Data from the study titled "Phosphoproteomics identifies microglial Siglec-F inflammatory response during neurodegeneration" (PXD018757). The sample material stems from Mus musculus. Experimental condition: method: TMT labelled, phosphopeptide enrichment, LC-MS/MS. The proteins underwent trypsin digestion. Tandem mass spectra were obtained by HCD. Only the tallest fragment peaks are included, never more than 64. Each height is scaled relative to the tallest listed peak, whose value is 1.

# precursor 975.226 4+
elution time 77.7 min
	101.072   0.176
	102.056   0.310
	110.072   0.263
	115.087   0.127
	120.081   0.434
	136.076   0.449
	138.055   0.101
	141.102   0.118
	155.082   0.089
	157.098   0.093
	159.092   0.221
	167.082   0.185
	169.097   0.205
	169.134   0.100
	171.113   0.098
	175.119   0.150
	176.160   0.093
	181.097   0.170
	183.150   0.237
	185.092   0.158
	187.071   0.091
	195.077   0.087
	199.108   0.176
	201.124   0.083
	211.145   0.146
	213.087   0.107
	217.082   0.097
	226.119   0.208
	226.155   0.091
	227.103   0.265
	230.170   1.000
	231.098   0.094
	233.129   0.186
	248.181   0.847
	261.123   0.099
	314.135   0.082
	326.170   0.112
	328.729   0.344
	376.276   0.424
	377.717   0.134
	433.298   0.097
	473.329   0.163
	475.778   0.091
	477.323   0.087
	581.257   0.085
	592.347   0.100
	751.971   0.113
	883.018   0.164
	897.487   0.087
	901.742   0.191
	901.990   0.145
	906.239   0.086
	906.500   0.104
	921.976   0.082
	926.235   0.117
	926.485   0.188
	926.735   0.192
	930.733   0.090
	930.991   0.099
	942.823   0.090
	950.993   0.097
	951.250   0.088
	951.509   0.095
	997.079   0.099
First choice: (+229.16)-K(+229.16)S(+79.97)PVFS(+79.97)DEDS(+79.97)DLDFDIGK(+229.16)LEQQTK(+229.16)
Probability correct: 70%
Observed mass: 3896.875 Da
Annotated peaks: 230.170 is whole tag, 120.081 is immonium F, 376.276 is y1, 328.729 is b2-H3PO4++, 102.056 is immonium E, 101.072 is immonium Q, 883.018 is y11++, 377.717 is b2++, 751.971 is y9++, 997.079 is y13++, 475.778 is b4++, 477.323 is y2